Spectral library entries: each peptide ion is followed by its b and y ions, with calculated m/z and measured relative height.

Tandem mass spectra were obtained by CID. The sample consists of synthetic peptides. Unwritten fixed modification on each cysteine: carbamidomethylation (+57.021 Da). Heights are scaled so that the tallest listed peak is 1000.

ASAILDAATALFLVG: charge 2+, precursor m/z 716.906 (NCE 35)
230.114	25 "b_3"
288.192	42 "y_3"
343.198	79 "b_4"
435.260	338 "y_4"
456.282	173 "b_5"
548.344	183 "y_5"
571.309	262 "b_6"
619.381	136 "y_6"
642.346	1000 "b_7"
720.429	4 "y_7"
791.466	134 "y_8"
814.430	133 "b_9"
862.503	105 "y_9"
885.468	208 "b_10"
977.530	91 "y_10"
998.552	612 "b_11"
1090.614	49 "y_11"
1145.620	193 "b_12"
1203.698	22 "y_12"
1258.704	326 "b_13"
1274.735	3 "y_13"

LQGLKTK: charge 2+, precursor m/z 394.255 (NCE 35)
147.113	23 "y_1"
242.150	292 "b_2"
245.173	12 "y_4^2+"
248.160	38 "y_2"
270.679	3 "b_5^2+"
273.684	5 "y_5^2+"
299.171	46 "b_3"
321.203	9 "b_6^2+"
337.713	128 "y_6^2+"
376.255	112 "y_3"
412.255	36 "b_4"
489.340	43 "y_4"
540.350	29 "b_5"
546.361	1000 "y_5"
641.398	33 "b_6"
674.420	69 "y_6"

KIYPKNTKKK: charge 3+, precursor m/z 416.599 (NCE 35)
138.108	10 "y_2^2+"
147.113	212 "y_1"
202.155	61 "y_3^2+"
203.128	12 "b_3^2+"
242.186	140 "b_2"
275.208	36 "y_2"
315.702	61 "b_5^2+"
372.724	216 "b_6^2+"
373.748	165 "y_6^2+"
403.303	158 "y_3"
405.250	449 "b_3"
422.274	30 "y_7^2+"
423.248	3 "b_7^2+"
487.295	135 "b_8^2+"
502.302	488 "b_4"
503.806	903 "y_8^2+"
504.350	141 "y_4"
551.343	479 "b_9^2+"
560.348	1000 "y_9^2+"
618.393	45 "y_5"
630.397	119 "b_5"
744.440	30 "b_6"
746.488	35 "y_6"
843.541	5 "y_7"
845.488	5 "b_7"
973.583	15 "b_8"
1006.604	2 "y_8"

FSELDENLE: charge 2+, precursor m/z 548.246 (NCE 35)
148.060	2 "y_1"
235.108	67 "b_2"
261.145	347 "y_2"
364.150	107 "b_3"
375.187	469 "y_3"
477.234	544 "b_4"
504.230	703 "y_4"
592.261	530 "b_5"
619.257	410 "y_5"
721.304	621 "b_6"
732.341	93 "y_6"
835.347	417 "b_7"
861.384	32 "y_7"
948.416	1000 "y_8"
948.431	1000 "b_8"

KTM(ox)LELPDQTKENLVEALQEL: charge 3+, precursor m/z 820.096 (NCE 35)
261.145	31 "y_2"
310.160	11 "b_5^2+"
377.185	15 "b_3"
389.203	88 "y_3"
415.228	38 "b_7^2+"
490.269	27 "b_4"
502.287	85 "y_4"
536.771	52 "b_9^2+"
573.324	119 "y_5"
587.295	77 "b_10^2+"
619.312	67 "b_5"
643.354	63 "y_11^2+"
651.342	40 "b_11^2+"
693.877	88 "y_12^2+"
702.367	301 "y_6"
732.396	229 "b_6"
772.885	102 "b_13^2+"
801.435	627 "y_7"
829.427	178 "b_14^2+"
829.449	178 "b_7"
863.947	61 "y_15^2+"
878.961	783 "b_15^2+"
914.519	74 "y_8"
920.489	83 "y_16^2+"
943.482	496 "b_16^2+"
944.476	131 "b_8"
979.001	350 "b_17^2+"
985.010	72 "y_17^2+"
1028.562	50 "y_9"
1035.543	818 "b_18^2+"
1041.552	87 "y_18^2+"
1072.534	89 "b_9"
1099.572	1000 "b_19^2+"
1115.070	156 "y_19^2+"
1157.605	37 "y_10"
1164.094	481 "b_20^2+"
1165.593	219 "y_20^2+"
1173.582	84 "b_10"
1285.700	17 "y_11"
1301.677	4 "b_11"
1386.747	17 "y_12"
1544.762	2 "b_13"
1657.847	2 "b_14"
1839.970	1 "y_16"